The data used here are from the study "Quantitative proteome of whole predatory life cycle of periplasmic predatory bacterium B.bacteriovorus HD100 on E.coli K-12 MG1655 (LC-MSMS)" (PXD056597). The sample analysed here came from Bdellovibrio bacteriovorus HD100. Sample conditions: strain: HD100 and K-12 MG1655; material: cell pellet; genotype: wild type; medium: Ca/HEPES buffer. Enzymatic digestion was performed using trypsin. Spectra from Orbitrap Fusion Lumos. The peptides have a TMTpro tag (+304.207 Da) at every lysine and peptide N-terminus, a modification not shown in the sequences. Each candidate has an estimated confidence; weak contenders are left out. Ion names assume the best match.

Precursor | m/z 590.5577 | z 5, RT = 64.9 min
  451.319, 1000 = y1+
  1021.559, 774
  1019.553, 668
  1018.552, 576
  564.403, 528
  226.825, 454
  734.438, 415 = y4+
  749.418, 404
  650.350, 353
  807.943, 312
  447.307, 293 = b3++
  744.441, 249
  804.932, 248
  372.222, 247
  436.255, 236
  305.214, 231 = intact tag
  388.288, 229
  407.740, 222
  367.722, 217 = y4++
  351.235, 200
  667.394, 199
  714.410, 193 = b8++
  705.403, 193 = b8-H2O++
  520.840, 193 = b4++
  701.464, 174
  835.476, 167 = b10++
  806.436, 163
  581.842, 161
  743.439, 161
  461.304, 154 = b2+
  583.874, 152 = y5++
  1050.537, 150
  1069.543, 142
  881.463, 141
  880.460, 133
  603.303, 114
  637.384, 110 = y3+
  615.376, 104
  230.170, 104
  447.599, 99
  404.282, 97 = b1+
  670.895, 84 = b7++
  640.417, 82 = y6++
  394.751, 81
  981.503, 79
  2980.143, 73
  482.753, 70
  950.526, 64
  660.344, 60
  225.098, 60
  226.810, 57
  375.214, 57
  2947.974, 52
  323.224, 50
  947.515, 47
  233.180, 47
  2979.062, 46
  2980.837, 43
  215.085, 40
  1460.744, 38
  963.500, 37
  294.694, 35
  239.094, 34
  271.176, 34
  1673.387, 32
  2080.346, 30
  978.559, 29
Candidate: VGKFENGSIEIKPGEK (confidence 99%)
PTMs: only the fixed ones
Molecular formula: C109[13C]28H226N24[15N]8O37
Intensity explained: 29%
Bond coverage: 11 of 15
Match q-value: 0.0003
Taxon: Bdellovibrio bacteriovorus
Observed mass: 2947.752 Da
Apparently also in the isolation window: VDMVMTSHIK/3 at m/z 590.34, with 564.40 [y2+], 650.35 [b3+], 701.46 [y3+], 749.42 [b4+], 880.46 [b5+], 981.50 [b6+]